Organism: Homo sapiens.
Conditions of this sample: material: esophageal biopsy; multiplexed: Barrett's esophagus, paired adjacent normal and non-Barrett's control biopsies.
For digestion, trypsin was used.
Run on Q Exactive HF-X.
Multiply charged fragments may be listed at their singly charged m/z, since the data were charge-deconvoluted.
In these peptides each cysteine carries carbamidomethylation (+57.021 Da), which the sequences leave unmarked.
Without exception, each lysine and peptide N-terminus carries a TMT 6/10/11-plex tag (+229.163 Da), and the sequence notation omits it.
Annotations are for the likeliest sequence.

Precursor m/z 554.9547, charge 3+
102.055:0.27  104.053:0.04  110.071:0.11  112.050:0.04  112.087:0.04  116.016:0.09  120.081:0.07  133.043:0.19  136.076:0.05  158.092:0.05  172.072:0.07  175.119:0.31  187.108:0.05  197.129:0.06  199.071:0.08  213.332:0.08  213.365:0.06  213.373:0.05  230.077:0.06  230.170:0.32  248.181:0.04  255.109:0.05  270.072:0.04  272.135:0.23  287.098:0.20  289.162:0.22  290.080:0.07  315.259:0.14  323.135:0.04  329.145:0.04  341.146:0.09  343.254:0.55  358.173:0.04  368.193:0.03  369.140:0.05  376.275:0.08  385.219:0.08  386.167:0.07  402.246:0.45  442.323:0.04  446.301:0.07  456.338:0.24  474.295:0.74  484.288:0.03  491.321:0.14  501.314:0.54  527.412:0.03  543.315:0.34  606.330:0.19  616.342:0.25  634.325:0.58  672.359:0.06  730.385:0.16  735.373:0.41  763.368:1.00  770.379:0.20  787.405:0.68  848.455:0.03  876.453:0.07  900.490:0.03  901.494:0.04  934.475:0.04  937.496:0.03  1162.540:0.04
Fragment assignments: {"175.119": "y1", "289.162": "y2", "402.246": "y3", "501.314": "y4", "616.342": "y5", "730.385": "y6", "787.405": "y7", "900.490": "y8", "343.254": "b1", "474.295": "b2", "634.325": "b3", "763.368": "b4", "876.453": "b5", "1162.540": "b8", "158.092": "y1-NH3", "272.135": "y2-NH3", "385.219": "y3-NH3", "484.288": "y4-NH3", "770.379": "y7-NH3", "315.259": "a1", "446.301": "a2", "606.330": "a3", "735.373": "a4", "848.455": "a5", "172.072": "internal GN", "230.077": "internal ND", "287.098": "internal GND", "290.080": "internal CE", "329.145": "internal NDV", "386.167": "internal GNDV", "102.055": "Imm-E", "104.053": "Imm-M", "112.087": "Imm-R-NH3", "133.043": "Imm-C(cam)", "230.170": "cleaved tag"}
Putative peptide: LMCELGNDVINR 99%
Modified residues: only the fixed ones
Molecular formula: C66[13C]4H120N19[15N]O22S2
Error: -0.6 ppm
Backbone bonds with an ion: 11 of 11
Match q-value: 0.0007
Species: Homo sapiens
Measured neutral mass: 1661.842 Da